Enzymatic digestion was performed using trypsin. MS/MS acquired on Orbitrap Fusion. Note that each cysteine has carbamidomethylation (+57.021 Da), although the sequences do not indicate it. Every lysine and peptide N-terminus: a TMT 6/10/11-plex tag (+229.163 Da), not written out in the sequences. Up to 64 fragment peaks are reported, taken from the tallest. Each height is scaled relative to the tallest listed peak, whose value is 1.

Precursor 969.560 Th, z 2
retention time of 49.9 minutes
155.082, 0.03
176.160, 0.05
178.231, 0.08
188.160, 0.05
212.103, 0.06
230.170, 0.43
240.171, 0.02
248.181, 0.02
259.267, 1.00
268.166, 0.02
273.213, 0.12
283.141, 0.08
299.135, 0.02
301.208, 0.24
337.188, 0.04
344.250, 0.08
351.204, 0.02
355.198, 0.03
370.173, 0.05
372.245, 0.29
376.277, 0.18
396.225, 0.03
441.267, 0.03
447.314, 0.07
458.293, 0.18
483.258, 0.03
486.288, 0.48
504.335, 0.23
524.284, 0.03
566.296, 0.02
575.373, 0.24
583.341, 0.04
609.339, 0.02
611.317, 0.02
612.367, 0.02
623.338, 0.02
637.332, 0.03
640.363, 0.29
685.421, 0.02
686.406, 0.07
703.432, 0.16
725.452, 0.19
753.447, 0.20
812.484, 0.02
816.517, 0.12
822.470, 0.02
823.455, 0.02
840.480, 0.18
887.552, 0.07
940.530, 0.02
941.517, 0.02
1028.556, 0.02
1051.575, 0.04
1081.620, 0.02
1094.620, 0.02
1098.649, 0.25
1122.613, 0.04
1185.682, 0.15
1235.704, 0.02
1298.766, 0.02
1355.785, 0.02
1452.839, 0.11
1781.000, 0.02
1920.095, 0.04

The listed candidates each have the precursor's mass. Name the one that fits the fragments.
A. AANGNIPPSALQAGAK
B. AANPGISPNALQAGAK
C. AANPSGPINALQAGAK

B
How many b and y ions does each candidate match? 14 for A, 22 for B and 16 for C.

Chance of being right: 0.99
Annotation: 155.082 PG internal, 212.103 NP internal, 230.170 tag ion, 268.166 PGI internal, 273.213 a1, 283.141 ANP internal, 299.135 SPN internal, 301.208 b1, 344.250 a2, 355.198 PGIS internal, 370.173 SPNA internal, 372.245 b2, 376.277 y1, 396.225 PNAL internal, 447.314 y2, 458.293 a3, 486.288 b3, 504.335 y3, 524.284 PNALQ internal, 566.296 PGISPN internal, 575.373 y4, 583.341 b4, 612.367 a5, 623.338 b5-NH3, 640.363 b5, 686.406 y5-NH3, 703.432 y5, 725.452 a6, 753.447 b6, 812.484 a7, 816.517 y6, 822.470 b7-H2O, 823.455 b7-NH3, 840.480 b7, 887.552 y7, 1051.575 b9, 1081.620 y9-NH3, 1094.620 a10, 1098.649 y9, 1122.613 b10, 1185.682 y10, 1235.704 b11, 1298.766 y11, 1355.785 y12, 1452.839 y13